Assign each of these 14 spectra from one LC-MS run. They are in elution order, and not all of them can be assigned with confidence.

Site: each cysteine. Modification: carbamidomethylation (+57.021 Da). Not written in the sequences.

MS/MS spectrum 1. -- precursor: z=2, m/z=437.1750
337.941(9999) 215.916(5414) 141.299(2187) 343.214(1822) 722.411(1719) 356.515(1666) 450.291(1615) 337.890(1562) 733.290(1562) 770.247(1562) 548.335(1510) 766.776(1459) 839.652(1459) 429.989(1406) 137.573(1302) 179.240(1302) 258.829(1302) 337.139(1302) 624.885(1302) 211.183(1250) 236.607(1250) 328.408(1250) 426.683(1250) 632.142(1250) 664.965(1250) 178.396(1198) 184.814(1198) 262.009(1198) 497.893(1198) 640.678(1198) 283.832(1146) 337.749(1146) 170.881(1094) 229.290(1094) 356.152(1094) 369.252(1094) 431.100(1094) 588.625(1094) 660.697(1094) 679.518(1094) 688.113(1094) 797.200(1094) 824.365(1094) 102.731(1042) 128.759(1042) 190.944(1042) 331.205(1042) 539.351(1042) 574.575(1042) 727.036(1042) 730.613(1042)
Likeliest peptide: no confident match
Observed mass: 872.335 Da

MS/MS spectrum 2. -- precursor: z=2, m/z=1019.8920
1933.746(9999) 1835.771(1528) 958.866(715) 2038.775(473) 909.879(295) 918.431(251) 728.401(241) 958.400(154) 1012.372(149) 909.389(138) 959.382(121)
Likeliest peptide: none found
Observed mass: 2037.769 Da

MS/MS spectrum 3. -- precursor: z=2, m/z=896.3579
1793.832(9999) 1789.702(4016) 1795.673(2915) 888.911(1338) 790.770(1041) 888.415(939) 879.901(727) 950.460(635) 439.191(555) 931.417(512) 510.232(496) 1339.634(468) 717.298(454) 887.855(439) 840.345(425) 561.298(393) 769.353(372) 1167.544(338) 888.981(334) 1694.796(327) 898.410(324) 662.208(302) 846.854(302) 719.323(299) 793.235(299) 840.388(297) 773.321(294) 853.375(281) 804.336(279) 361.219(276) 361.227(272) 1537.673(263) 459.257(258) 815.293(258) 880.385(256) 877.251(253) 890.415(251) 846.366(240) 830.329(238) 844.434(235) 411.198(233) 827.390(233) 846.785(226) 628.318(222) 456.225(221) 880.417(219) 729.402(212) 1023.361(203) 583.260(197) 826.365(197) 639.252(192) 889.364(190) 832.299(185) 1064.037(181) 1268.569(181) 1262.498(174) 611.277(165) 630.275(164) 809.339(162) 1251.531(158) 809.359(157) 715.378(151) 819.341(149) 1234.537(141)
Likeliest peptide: S[Phospho]LQTFS[Phospho]QAWFTCR
Conf.: doubtful
Also possible: S[Phospho]LQT[Phospho]FSQAWFTCR - doubtful; SLQT[Phospho]FS[Phospho]QAWFTCR - doubtful
The peaks do not settle the modification site.
Observed mass: 1790.701 Da
Peak annotations under the best match:
1793.832(9999)[?] 1789.702(4016)[?] 1795.673(2915)[?] 888.911(1338)[?] 790.770(1041)[?] 888.415(939)[?] 879.901(727)[?] 950.460(635)[?] 439.191(555)[?] 931.417(512)[?] 510.232(496)[?] 1339.634(468)[?] 717.298(454)[?] 887.855(439)[p-17^2+] 840.345(425)[?] 561.298(393)[?] 769.353(372)[y5] 1167.544(338)[?] 888.981(334)[?] 1694.796(327)[?] 898.410(324)[?] 662.208(302)[?] 846.854(302)[?] 719.323(299)[?] 793.235(299)[?] 840.388(297)[y6] 773.321(294)[?] 853.375(281)[?] 804.336(279)[y12-17^2+] 361.219(276)[?] 361.227(272)[?] 1537.673(263)[?] 459.257(258)[?] 815.293(258)[?] 880.385(256)[?] 877.251(253)[?] 890.415(251)[?] 846.366(240)[?] 830.329(238)[?] 844.434(235)[?] 411.198(233)[?] 827.390(233)[?] 846.785(226)[?] 628.318(222)[?] 456.225(221)[?] 880.417(219)[?] 729.402(212)[?] 1023.361(203)[b8] 583.260(197)[y4] 826.365(197)[?] 639.252(192)[b5-18] 889.364(190)[?] 832.299(185)[?] 1064.037(181)[?] 1268.569(181)[?] 1262.498(174)[?] 611.277(165)[?] 630.275(164)[?] 809.339(162)[?] 1251.531(158)[?] 809.359(157)[?] 715.378(151)[?] 819.341(149)[?] 1234.537(141)[?]

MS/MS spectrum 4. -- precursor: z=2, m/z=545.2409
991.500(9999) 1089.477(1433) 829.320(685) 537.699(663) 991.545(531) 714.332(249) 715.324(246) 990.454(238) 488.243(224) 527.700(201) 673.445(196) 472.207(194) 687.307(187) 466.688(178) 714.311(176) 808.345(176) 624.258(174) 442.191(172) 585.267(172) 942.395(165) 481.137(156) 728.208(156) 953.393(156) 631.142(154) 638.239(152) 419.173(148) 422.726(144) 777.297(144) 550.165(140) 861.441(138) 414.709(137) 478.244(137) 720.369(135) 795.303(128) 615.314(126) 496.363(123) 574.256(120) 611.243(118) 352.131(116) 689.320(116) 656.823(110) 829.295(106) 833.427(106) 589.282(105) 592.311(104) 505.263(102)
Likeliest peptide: FISDRES[Phospho]R
Conf.: doubtful
Also possible: FIS[Phospho]DRESR - doubtful
The peaks do not settle the modification site.
Observed mass: 1088.467 Da
Peak annotations under the best match:
991.500(9999)[?] 1089.477(1433)[p] 829.320(685)[y6] 537.699(663)[?] 991.545(531)[?] 714.332(249)[?] 715.324(246)[?] 990.454(238)[?] 488.243(224)[?] 527.700(201)[?] 673.445(196)[?] 472.207(194)[?] 687.307(187)[?] 466.688(178)[?] 714.311(176)[?] 808.345(176)[?] 624.258(174)[?] 442.191(172)[?] 585.267(172)[?] 942.395(165)[y7] 481.137(156)[?] 728.208(156)[?] 953.393(156)[?] 631.142(154)[?] 638.239(152)[?] 419.173(148)[?] 422.726(144)[?] 777.297(144)[?] 550.165(140)[?] 861.441(138)[?] 414.709(137)[?] 478.244(137)[?] 720.369(135)[?] 795.303(128)[?] 615.314(126)[?] 496.363(123)[?] 574.256(120)[?] 611.243(118)[?] 352.131(116)[?] 689.320(116)[?] 656.823(110)[?] 829.295(106)[?] 833.427(106)[?] 589.282(105)[?] 592.311(104)[?] 505.263(102)[?]

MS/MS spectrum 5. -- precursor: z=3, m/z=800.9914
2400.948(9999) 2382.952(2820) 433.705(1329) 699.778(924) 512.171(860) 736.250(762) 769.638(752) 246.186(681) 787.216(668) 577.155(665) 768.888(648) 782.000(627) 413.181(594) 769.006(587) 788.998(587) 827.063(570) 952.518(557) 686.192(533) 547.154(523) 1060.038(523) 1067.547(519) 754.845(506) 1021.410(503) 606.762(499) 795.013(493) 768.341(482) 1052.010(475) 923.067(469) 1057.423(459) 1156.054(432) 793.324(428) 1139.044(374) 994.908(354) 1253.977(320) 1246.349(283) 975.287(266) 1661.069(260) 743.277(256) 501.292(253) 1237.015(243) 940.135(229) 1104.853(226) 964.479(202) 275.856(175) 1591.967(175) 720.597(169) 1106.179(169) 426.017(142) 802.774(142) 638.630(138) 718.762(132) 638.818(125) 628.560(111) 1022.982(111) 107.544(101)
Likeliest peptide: unidentified
Observed mass: 2399.952 Da

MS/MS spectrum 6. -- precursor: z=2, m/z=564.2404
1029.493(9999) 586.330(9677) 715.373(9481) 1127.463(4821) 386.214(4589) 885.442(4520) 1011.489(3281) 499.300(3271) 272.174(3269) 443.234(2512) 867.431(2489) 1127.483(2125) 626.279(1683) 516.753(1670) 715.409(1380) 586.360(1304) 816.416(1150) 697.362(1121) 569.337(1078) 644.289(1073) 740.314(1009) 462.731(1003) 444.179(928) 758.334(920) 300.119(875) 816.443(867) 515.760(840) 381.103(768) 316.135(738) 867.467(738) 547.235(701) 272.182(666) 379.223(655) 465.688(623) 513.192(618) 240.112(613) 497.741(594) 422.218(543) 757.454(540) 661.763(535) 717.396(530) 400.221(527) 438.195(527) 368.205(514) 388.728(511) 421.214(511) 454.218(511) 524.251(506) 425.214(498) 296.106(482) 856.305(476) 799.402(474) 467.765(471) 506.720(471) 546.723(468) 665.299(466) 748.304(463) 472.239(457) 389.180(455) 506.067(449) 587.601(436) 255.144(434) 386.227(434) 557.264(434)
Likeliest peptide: S[Phospho]GSTESLNPR
Conf.: fairly confident
PTMs: phosphorylation on S1; Molecular formula: C41H71N14O21P; Observed mass: 1126.466 Da
Peak annotations:
1029.493(9999)[?] 586.330(9677)[y5] 715.373(9481)[y6] 1127.463(4821)[?] 386.214(4589)[y3] 885.442(4520)[y8-18] 1011.489(3281)[?] 499.300(3271)[y4] 272.174(3269)[y2] 443.234(2512)[?] 867.431(2489)[?] 1127.483(2125)[?] 626.279(1683)[?] 516.753(1670)[?] 715.409(1380)[?] 586.360(1304)[?] 816.416(1150)[y7] 697.362(1121)[y6-18] 569.337(1078)[?] 644.289(1073)[b7-98] 740.314(1009)[?] 462.731(1003)[?] 444.179(928)[b5-98] 758.334(920)[b8-98] 300.119(875)[?] 816.443(867)[?] 515.760(840)[?] 381.103(768)[?] 316.135(738)[?] 867.467(738)[?] 547.235(701)[?] 272.182(666)[?] 379.223(655)[?] 465.688(623)[?] 513.192(618)[?] 240.112(613)[?] 497.741(594)[?] 422.218(543)[?] 757.454(540)[?] 661.763(535)[?] 717.396(530)[?] 400.221(527)[?] 438.195(527)[?] 368.205(514)[y3-18] 388.728(511)[?] 421.214(511)[?] 454.218(511)[?] 524.251(506)[?] 425.214(498)[?] 296.106(482)[?] 856.305(476)[b8] 799.402(474)[y7-17] 467.765(471)[?] 506.720(471)[?] 546.723(468)[?] 665.299(466)[?] 748.304(463)[?] 472.239(457)[?] 389.180(455)[?] 506.067(449)[?] 587.601(436)[?] 255.144(434)[y2-17] 386.227(434)[?] 557.264(434)[?]

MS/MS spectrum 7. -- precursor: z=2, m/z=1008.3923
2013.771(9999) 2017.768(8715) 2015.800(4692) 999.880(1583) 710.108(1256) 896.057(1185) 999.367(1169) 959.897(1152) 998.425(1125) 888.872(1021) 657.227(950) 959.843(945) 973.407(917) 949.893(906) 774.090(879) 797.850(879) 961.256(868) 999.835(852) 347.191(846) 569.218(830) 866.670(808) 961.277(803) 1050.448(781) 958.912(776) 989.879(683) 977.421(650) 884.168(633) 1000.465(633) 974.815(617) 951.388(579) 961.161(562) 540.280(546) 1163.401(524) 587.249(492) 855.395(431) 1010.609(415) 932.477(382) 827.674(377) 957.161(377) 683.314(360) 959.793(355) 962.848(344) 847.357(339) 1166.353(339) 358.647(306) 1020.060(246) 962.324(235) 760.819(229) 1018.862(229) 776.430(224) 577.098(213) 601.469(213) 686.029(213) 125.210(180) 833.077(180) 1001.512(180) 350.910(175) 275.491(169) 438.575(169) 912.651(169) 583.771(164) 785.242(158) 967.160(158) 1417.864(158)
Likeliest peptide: no reliable match
Observed mass: 2014.770 Da

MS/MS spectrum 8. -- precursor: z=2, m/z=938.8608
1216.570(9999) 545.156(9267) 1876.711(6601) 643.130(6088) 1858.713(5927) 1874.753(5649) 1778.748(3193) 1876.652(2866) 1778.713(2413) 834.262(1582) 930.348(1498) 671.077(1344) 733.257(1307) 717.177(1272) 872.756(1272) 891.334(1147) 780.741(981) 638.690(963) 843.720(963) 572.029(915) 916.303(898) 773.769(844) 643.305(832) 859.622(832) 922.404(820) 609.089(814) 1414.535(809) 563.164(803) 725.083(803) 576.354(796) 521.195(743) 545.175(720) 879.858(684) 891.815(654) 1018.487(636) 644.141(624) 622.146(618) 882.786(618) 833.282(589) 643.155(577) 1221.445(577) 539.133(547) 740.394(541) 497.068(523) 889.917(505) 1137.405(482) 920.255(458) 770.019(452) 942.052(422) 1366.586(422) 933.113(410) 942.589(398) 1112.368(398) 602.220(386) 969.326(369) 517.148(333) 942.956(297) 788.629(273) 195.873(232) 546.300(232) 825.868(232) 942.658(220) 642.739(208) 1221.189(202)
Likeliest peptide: no reliable match
Observed mass: 1875.707 Da

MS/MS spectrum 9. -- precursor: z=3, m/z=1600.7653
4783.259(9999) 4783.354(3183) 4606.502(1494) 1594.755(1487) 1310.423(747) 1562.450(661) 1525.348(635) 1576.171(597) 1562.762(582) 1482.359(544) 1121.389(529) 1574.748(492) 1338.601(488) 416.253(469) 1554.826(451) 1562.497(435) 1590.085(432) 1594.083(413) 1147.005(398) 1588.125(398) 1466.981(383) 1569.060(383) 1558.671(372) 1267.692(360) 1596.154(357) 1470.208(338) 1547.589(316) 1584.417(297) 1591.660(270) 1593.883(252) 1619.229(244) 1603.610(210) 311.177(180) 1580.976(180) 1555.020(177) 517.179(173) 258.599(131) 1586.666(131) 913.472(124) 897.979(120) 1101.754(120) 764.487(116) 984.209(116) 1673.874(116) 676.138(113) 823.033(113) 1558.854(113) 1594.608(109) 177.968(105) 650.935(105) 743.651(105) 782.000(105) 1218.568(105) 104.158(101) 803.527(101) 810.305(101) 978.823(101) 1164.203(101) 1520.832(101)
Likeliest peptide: unidentified
Observed mass: 4799.274 Da

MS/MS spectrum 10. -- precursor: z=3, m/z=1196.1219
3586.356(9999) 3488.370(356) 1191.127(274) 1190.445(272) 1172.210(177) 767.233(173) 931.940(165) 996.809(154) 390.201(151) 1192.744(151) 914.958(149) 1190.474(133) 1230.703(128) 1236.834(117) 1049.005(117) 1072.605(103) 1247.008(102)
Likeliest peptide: none found
Observed mass: 3585.344 Da

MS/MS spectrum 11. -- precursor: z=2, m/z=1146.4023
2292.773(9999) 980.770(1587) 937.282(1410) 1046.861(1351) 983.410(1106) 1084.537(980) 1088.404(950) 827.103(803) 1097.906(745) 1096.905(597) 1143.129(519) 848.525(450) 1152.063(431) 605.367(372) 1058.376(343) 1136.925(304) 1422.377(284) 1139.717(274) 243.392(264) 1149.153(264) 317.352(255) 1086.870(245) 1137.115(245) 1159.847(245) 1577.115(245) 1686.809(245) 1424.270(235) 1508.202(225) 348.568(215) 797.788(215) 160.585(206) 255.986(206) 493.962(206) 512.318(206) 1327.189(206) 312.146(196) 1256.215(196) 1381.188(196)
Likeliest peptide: unknown
Observed mass: 2290.790 Da

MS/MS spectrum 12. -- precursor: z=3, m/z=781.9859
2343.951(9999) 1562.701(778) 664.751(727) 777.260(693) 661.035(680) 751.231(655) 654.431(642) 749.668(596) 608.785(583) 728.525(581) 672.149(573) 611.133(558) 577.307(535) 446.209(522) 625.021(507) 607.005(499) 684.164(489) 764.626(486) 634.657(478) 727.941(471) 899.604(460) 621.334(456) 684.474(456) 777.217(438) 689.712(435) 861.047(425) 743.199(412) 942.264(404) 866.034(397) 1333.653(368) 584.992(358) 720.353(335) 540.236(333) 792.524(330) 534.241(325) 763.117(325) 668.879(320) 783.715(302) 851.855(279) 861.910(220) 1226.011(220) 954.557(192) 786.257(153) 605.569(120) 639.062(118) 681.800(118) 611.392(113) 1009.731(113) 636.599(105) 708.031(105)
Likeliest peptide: no reliable match
Observed mass: 2342.936 Da

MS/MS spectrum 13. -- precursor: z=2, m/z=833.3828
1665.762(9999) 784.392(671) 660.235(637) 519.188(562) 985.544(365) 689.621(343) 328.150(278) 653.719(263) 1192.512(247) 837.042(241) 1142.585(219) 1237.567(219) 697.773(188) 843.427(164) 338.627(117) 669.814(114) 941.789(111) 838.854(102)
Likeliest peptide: [Acetyl]-ADVTARS[Phospho]LQYEYK
Conf.: doubtful
Also possible: [Acetyl]-ADVTARSLQYEY[Phospho]K - doubtful
The peaks do not settle the modification site.
Observed mass: 1664.751 Da
Peak annotations under the best match:
1665.762(9999)[p] 784.392(671)[p-98^2+] 660.235(637)[?] 519.188(562)[?] 985.544(365)[?] 689.621(343)[?] 328.150(278)[b3] 653.719(263)[?] 1192.512(247)[?] 837.042(241)[?] 1142.585(219)[?] 1237.567(219)[y9] 697.773(188)[?] 843.427(164)[y6] 338.627(117)[?] 669.814(114)[y10^2+] 941.789(111)[?] 838.854(102)[?]

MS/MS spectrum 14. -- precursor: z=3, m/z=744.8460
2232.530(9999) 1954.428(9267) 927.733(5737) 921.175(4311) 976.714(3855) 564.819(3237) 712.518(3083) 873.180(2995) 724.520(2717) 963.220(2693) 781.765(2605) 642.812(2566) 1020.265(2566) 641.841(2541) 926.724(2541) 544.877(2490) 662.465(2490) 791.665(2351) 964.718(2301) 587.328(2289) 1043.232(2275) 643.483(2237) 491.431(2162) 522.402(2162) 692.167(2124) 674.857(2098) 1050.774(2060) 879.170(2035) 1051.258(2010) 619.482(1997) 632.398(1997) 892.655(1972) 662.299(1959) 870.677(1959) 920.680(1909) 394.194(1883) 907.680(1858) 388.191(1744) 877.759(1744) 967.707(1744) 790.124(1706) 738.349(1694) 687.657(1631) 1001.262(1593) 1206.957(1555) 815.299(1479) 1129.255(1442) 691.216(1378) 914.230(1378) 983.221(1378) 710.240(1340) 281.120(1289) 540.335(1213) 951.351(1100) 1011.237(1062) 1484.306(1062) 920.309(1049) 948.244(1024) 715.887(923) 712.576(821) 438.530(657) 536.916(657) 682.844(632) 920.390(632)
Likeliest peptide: unknown
Observed mass: 2231.516 Da

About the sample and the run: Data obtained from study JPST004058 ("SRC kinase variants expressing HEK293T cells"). Taxonomy: Homo sapiens. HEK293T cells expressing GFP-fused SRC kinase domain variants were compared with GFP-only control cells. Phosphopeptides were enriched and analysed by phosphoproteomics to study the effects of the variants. Recorded for this sample: strain: HEK293T; material: cell lysate; extract: TiO2 phosphopeptide enrichment. Digest: trypsin.